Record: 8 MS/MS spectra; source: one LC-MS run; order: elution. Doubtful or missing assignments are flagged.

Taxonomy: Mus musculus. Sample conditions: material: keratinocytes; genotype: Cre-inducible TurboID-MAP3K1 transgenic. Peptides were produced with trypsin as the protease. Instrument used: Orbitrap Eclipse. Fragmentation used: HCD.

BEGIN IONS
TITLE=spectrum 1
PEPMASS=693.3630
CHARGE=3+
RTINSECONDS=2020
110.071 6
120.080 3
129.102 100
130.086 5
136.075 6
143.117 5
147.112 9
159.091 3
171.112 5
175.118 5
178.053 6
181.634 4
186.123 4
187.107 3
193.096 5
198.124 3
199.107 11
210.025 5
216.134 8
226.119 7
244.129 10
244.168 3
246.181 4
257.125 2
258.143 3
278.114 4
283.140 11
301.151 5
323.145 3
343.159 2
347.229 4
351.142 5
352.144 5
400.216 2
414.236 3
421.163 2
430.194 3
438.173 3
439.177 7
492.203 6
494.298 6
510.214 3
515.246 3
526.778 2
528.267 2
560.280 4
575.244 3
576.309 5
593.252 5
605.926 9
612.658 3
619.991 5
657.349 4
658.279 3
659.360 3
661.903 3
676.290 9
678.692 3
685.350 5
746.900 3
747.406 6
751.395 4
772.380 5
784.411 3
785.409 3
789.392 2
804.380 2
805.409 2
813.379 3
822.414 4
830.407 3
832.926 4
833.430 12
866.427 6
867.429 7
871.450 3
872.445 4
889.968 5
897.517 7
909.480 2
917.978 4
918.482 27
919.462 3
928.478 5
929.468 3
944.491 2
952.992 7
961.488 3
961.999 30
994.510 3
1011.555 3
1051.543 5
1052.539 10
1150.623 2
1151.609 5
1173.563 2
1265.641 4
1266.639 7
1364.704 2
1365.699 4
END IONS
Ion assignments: 129.102: a1 | 283.140: b3-H2O | 244.129: b2 | 147.112: y1 | 216.134: a2 | 226.119: b2-H2O | 952.992: y18-NH3++ | 866.427: y7 | 494.298: y4 | 301.151: b3 | 130.086: y1-NH3 | 1051.543: y9 | 928.478: b9 | 1265.641: y11 | 246.181: y2 | 832.926: y15++ | 751.395: y6 | 917.978: y17++ | 347.229: y3 | 120.080: immonium F | 994.510: y8 | 961.488: y18++ | 258.143: internal-SGL | 746.900: y13++ | 414.236: b4 | 909.480: y17-NH3++ | 343.159: internal-GLGD | 400.216: internal-GDKV | 1364.704: y12 | 1150.623: y10
Possible sequences:
1. [+57.0215]-VSGLGDKVDVGKDQEFTVK, probability 85%
Formula: C90H148N24O32; Protein's organism: Mus musculus; Order taken from the database: G5-D6, Q14-E15

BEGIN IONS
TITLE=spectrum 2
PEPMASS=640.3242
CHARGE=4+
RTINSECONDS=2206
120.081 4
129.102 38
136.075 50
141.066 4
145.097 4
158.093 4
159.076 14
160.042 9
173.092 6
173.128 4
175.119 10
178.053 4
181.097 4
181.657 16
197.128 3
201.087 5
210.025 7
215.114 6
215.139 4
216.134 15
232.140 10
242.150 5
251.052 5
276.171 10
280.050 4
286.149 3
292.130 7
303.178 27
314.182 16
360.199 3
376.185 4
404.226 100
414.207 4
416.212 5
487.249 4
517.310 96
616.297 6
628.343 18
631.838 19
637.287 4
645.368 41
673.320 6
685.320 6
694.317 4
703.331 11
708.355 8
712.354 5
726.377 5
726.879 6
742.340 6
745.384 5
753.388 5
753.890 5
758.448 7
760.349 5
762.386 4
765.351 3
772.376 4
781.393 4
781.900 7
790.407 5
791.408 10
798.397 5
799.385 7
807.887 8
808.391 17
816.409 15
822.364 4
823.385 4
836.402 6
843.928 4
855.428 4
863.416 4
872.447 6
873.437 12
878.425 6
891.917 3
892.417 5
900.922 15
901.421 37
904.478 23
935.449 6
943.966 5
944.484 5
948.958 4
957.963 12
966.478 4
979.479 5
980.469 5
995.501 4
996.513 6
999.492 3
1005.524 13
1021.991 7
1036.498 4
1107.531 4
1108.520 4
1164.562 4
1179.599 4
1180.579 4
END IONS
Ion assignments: 404.226: y4 | 517.310: y5 | 136.075: immonium Y | 645.368: y6 | 303.178: y3 | 628.343: y6-NH3 | 314.182: y6-H2O++ | 216.134: b2 | 900.922: b15++ | 816.409: b8 | 703.331: b7 | 175.119: y1 | 232.140: y2 | 292.130: internal-YQ | 781.900: y13-NH3++ | 799.385: b8-NH3 | 758.448: y7 | 685.320: b7-H2O | 836.402: b14++ | 215.114: y2-NH3 | 616.297: b6 | 173.092: internal-TA | 726.879: y12++ M+1 | 242.150: internal-LQ | 790.407: y13++ | 979.479: b9 | 892.417: b15-H2O++ M+1 | 798.397: b8-H2O | 201.087: internal-AE | 416.212: b4 | 726.377: y12++ | 487.249: b5 | 215.139: internal-IT | 158.093: y1-NH3 | 1179.599: y10 | 1107.531: b10 | 145.097: internal-TA-CO | 891.917: b15-H2O++ | 286.149: y3-NH3 | 197.128: internal-IT-H2O
Possible sequences:
1. SKAEAESLYQSK[+57.0215]YEELQITAGR, probability 40%
2. SKAEAESLYQSKYEE[+57.0215]LQITAGR, probability 25%
3. SKAEAESLYQSKYE[+57.0215]ELQITAGR, probability 10%
Positional isomers that this scan does not fully resolve.

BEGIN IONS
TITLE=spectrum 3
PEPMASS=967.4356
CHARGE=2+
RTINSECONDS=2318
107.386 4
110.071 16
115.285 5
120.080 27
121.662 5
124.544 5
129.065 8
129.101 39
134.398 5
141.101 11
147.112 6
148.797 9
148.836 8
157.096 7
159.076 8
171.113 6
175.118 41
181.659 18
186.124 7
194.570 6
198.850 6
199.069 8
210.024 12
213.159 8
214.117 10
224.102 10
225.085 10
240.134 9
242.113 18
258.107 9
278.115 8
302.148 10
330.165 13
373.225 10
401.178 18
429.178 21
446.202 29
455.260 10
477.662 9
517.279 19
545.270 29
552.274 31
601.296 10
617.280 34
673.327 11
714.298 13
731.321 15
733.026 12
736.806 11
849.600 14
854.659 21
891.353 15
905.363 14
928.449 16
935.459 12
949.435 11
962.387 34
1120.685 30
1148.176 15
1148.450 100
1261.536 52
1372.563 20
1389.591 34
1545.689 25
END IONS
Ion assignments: 1148.450: y10 | 1261.536: y11 | 175.118: y1 | 129.101: internal-GV-CO | 1389.591: y12 | 962.387: y8 | 617.280: y5 | 545.270: b5 | 446.202: b4 | 120.080: immonium F | 1545.689: y14 | 1372.563: y12-NH3 | 242.113: b2 | 891.353: y7 | 731.321: y6 | 714.298: y6-NH3 | 673.327: b6 | 302.148: internal-PFG | 214.117: a2 | 224.102: b2-H2O | 258.107: internal-GEA | 157.096: internal-GV | 171.113: internal-IG
Possible sequences:
1. [+57.0215]-SPFGVQIGEAC[+57.0215]NPNAC[+57.0215]R, probability 70%

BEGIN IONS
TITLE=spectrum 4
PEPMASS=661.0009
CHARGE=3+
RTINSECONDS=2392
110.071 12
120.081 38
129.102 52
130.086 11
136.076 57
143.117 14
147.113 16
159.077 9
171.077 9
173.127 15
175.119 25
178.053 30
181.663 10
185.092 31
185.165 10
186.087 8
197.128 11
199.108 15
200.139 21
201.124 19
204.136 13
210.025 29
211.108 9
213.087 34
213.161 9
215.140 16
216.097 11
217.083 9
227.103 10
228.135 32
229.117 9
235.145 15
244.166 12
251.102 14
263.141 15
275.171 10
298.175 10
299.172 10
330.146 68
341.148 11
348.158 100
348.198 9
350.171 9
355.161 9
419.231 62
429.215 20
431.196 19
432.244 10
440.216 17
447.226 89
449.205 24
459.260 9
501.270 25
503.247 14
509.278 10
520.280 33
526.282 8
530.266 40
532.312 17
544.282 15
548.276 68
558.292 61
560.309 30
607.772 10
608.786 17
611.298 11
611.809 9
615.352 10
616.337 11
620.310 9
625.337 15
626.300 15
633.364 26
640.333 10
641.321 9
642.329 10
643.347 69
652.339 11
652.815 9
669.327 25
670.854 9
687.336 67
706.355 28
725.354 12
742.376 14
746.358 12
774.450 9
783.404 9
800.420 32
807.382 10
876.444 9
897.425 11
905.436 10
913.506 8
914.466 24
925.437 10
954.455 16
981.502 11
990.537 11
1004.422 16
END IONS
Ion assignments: 687.336: y6 | 558.292: y5 | 129.102: y1-H2O | 800.420: y7 | 228.135: b2 | 669.327: y6-H2O | 501.270: y4 | 914.466: y8 | 200.139: a2 | 201.124: y2-NH3 | 440.216: internal-PDIN | 147.113: y1 | 954.455: b9 | 742.376: b7 | 725.354: b7-NH3 | 341.148: internal-GPE[+57.0215] | 130.086: y1-NH3 | 897.425: y8-NH3 | 509.278: b5-NH3 | 299.172: b3 | 355.161: internal-PE[+57.0215]A | 211.108: b2-NH3 | 641.321: b6 | 611.809: y11-NH3++ | 620.310: y11++
Possible sequences:
1. VQANLDTPDINIEGPE[+57.0215]AK, probability 70%

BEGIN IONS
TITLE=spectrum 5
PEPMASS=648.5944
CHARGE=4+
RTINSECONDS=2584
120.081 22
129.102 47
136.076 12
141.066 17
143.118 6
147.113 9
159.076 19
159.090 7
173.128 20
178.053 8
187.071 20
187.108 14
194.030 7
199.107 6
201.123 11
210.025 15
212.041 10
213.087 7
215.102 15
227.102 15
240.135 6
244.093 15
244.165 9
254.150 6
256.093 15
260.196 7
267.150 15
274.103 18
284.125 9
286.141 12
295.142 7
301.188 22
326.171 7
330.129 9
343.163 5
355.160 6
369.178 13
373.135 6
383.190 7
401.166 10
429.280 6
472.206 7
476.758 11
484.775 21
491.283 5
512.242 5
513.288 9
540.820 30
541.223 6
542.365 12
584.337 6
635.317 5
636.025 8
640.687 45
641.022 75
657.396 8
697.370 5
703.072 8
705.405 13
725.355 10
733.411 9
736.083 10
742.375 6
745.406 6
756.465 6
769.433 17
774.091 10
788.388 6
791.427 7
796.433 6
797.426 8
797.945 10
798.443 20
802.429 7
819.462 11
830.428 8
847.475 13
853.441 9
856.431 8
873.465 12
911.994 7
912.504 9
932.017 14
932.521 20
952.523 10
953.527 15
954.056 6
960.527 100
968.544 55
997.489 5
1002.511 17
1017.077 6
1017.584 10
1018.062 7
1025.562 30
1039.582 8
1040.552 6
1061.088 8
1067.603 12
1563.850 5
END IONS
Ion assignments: 960.527: y18++ | 641.022: y18+++ M+1 | 968.544: y9 | 129.102: y1-H2O | 640.687: y18+++ | 301.188: y3 | 484.775: y9++ | 187.071: b2 | 159.076: a2 | 274.103: internal-DAS | 256.093: internal-DAS-H2O | 244.093: internal-EGG | 847.475: y16++ | 1067.603: y10 | 286.141: b3 | 542.365: y5 | 797.945: y15++ | 401.166: b4 | 1017.584: y19++ M+1 | 147.113: y1 | 330.129: internal-DVD | 733.411: y14++ | 244.165: y2 | 657.396: y6 | 911.994: y17++ | 326.171: internal-PEV | 472.206: b5 | 802.429: y23+++ | 429.280: y4 | 756.465: y7 | 1017.077: y19++ | 541.223: b6-H2O | 997.489: b10 | 343.163: internal-VEGG
Possible sequences:
1. ADVDASLPEVEGGVK[+57.0215]VPDVDIKGPK, probability 45%
2. ADVDASLPEVE[+57.0215]GGVKVPDVDIKGPK, probability 25%
Positional isomers that this scan does not fully resolve.

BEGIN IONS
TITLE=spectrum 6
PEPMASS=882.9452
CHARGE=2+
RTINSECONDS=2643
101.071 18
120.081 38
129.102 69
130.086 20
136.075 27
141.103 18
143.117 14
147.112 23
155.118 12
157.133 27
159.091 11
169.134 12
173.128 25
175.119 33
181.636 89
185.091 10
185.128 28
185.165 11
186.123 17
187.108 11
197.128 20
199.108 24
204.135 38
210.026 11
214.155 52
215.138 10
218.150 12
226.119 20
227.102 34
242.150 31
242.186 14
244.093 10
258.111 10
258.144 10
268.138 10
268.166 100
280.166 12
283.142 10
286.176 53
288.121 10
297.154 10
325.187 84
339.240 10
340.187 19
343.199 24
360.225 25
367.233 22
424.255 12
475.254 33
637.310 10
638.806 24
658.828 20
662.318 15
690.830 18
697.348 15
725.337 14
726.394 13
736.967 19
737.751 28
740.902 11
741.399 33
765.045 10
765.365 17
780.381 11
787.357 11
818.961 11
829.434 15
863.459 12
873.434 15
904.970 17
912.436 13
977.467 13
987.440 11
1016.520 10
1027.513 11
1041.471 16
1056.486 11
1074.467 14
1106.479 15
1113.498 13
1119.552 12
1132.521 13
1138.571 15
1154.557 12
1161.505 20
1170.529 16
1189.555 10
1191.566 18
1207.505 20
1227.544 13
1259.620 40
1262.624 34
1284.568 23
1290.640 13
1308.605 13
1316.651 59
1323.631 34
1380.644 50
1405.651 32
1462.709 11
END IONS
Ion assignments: 268.166: b3-H2O | 129.102: y1-H2O | 1316.651: y11-CH4SO | 286.176: b3 | 1380.644: y11 | 120.081: immonium F | 185.128: b2 | 157.133: a2 | 147.112: y1 | 367.233: b4-H2O | 658.828: y11-CH4SO++ | 130.086: y1-NH3 | 101.071: immonium Q | 690.830: y11++ | 1041.471: y8 | 977.467: y8-CH4SO | 218.150: y2 | 1154.557: y9 | 1462.709: y12-NH3
Possible sequences:
1. ALTVPELTQQM[+15.9949]FD[+57.0215]AK, probability 70%

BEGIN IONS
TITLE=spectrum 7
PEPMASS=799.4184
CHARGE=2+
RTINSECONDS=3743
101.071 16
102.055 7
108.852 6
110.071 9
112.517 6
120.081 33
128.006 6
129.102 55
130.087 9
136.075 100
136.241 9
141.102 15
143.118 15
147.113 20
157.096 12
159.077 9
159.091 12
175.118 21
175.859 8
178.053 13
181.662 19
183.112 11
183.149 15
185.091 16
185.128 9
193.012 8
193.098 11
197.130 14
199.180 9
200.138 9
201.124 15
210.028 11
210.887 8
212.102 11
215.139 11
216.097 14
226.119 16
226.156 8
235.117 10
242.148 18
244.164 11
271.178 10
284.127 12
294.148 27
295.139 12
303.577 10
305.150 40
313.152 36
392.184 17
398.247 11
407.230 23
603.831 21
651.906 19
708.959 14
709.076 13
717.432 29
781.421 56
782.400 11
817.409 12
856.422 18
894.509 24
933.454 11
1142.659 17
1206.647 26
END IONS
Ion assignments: 136.075: immonium Y | 781.421: y7 | 129.102: y1-H2O | 305.150: b2 | 313.152: internal-PSQ | 120.081: immonium F | 717.432: y7-CH4SO | 294.148: y2 | 1206.647: y11 | 894.509: y8 | 407.230: y3 | 603.831: y11++ | 147.113: y1 | 242.148: internal-IGA | 856.422: b8-H2O | 392.184: b3 | 1142.659: y11-CH4SO | 101.071: immonium Q | 295.139: internal-PSQ-H2O | 817.409: b7 | 130.087: y1-NH3
Possible sequences:
1. [+27.9949]-LYSPSQIGAFVLM[+15.9949]K, probability 85%
Formula: C74H116N16O21S; Protein's organism: Mus musculus; Order taken from the database: L1-Y2, P4-Q6, G8-V11

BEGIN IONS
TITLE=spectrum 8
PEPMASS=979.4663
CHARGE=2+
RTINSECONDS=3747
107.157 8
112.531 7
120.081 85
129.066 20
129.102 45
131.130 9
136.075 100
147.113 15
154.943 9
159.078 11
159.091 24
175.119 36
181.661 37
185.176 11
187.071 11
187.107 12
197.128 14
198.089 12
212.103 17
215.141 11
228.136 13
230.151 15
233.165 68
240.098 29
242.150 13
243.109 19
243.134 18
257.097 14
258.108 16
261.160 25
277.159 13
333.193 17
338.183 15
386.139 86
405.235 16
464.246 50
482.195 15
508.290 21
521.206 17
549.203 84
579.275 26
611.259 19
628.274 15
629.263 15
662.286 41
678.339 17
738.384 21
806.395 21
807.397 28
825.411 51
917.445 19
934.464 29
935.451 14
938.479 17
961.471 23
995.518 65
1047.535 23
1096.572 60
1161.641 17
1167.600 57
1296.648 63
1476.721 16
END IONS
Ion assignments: 136.075: immonium Y | 386.139: b3 | 549.203: b4 | 995.518: y9 | 1296.648: y12 | 1096.572: y10 | 1167.600: y11 | 825.411: y7 | 662.286: b5 | 175.119: y1 | 807.397: y7-H2O | 508.290: y4 | 738.384: y6 | 243.134: internal-IE | 521.206: a4 | 338.183: y2 | 257.097: b2 | 159.078: internal-TG | 187.071: internal-EG | 215.141: internal-IE-CO
Possible sequences:
1. C[+39.9949]IEYIEATGLSTEGIYR, probability 75%